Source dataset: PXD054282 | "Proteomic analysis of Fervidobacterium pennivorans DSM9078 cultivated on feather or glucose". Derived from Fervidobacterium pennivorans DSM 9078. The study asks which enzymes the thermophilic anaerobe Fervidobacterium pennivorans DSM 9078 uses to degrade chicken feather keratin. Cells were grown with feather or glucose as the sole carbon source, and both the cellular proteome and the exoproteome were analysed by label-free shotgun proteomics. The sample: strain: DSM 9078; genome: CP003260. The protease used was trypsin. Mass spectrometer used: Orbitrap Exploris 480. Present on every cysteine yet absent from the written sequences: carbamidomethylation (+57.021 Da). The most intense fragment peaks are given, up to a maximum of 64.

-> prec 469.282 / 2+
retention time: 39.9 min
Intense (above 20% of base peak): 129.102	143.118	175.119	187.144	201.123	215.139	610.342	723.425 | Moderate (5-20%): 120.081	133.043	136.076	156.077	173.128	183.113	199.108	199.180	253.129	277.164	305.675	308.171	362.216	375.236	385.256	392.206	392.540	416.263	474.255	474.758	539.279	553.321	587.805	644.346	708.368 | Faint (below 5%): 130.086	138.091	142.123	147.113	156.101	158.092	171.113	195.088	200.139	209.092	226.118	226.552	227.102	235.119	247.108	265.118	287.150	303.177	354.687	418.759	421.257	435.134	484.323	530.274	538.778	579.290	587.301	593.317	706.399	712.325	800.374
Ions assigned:
y1+	175.119
y2+	303.177
y3+	416.263
y4+	553.321
y4++	277.164
y5+	610.342
y5++	305.675
y6+	723.425
y6++	362.216
y7++	418.759
b2+	215.139
y1-NH3+	158.092
y5-NH3+	593.317
y6-NH3+	706.399
a2+	187.144
int LG-CO	143.118
int LG	171.113
int GH	195.088
int LGH	308.171
int ILGH	421.257
Interpretation: TILGHIQR (confidence 0.99)
Modified residues: none
Elemental formula: C41H72N14O11
Theoretical neutral mass: 936.5505 Da
Share of listed intensity explained: 55%
Cleavages seen: 7 of 7
Protein: ATP-dependent 6-phosphofructokinase (pfkA, H9UET0)
Protein positions: 246-253
Measured neutral mass: 936.549 Da
Cleavage: one end was not made by the enzyme